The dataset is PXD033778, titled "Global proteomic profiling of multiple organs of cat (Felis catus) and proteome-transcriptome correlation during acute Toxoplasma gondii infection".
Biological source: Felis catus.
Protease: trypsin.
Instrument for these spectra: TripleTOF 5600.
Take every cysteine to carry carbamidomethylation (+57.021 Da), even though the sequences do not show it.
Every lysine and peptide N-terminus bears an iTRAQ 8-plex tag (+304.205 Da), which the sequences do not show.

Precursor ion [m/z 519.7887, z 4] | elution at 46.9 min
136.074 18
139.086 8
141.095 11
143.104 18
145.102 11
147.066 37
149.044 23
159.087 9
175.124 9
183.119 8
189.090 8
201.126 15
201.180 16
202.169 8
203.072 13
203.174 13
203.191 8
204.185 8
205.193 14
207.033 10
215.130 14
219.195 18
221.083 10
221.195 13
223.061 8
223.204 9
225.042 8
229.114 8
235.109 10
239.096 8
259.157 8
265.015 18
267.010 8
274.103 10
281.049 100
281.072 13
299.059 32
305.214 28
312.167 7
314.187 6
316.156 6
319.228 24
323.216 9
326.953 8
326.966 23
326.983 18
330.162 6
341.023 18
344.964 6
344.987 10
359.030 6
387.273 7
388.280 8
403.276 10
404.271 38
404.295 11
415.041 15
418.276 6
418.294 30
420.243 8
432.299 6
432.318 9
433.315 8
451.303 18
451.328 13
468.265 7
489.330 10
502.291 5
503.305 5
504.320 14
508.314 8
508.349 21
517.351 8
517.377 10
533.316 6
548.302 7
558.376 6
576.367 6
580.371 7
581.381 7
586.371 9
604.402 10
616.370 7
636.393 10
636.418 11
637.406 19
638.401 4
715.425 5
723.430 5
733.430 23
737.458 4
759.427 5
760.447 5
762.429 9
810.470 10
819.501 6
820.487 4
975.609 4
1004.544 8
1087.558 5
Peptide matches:
1) VISELSDAFSSQGK 0.90
Precursor mass error: -5.0 ppm; From protein: Sorbin and SH3 domain containing 1 (SORBS1, A0ABI7WUS8); Location: 1279-1292
Assigned peaks: 305.214 tag ion; 733.430 b_4; 508.349 y_2; 604.402 b_3; 636.393 y_3; 810.470 y_5; 715.425 b_4-H2O; 723.430 y_4